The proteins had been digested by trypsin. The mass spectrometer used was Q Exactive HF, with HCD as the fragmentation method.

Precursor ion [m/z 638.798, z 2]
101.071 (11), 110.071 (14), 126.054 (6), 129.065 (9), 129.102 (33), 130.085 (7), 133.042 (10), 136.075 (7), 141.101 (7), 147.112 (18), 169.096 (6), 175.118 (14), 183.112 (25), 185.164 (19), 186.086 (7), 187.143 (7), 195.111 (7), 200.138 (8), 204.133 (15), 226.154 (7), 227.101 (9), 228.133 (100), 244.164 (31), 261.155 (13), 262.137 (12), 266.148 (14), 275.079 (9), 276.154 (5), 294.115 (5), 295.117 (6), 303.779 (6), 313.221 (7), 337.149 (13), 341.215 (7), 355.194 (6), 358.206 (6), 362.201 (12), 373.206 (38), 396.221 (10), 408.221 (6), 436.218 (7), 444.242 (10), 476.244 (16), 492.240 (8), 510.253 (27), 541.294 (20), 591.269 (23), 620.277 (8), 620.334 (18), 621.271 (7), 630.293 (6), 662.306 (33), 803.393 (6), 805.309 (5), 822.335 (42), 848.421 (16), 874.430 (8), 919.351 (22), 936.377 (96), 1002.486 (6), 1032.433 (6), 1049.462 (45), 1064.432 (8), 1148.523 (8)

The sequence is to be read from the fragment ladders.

The precursor ion at m/z 638.798 carries charge 2+, so its neutral mass is 1275.581 Da.

For the y series, read from the C-terminus and start from water plus a proton (19.018):
y1 147.112: +128.094 = K
y2 204.133: +57.021 = G
y3 261.155: +57.022 = G
y4 362.201: +101.046 = T
y5 476.244: +114.043 = N
y6 591.269: +115.025 = D
y7 662.306: +71.037 = A
y8 822.335: +160.029 = C(+57.02)
y9 936.377: +114.042 = N
y10 1049.462: +113.085 = L/I
y11 1148.523: +99.061 = V
Subtract the last y ion from the whole peptide (MH+): 128.07 = a gap consistent with Q, or A + G

b series, read from the N-terminus, beginning at a proton (1.007):
b ion 129.065: +128.058 = a gap consistent with Q, or A + G
b ion 228.133: +99.068 = V
b ion 341.215: +113.082 = L/I

Partial sequence: [gap 128.058]VLNC(+57.02)ADNTGGK. Leu and Ile weigh the same, so both are written L.

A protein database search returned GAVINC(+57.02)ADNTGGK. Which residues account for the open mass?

The gap of 128.058 is GA, calculated 128.059.
The peptide's calculated mass is 1275.588 Da.

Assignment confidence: 99%
Fragment annotation: 101.07 -> a2, 129.07 -> b2, 129.10 -> y1-H2O, 130.09 -> y1-NH3, 133.04 -> Imm-C(cam), 147.11 -> y1, 200.14 -> a3, 204.13 -> y2, 228.13 -> b3, 261.16 -> y3, 275.08 -> internal-NC(+57.02), 313.22 -> a4, 341.22 -> b4, 362.20 -> y4, 476.24 -> y5, 591.27 -> y6, 662.31 -> y7, 805.31 -> y8-NH3, 822.34 -> y8, 919.35 -> y9-NH3, 936.38 -> y9, 1032.43 -> y10-NH3, 1049.46 -> y10, 1148.52 -> y11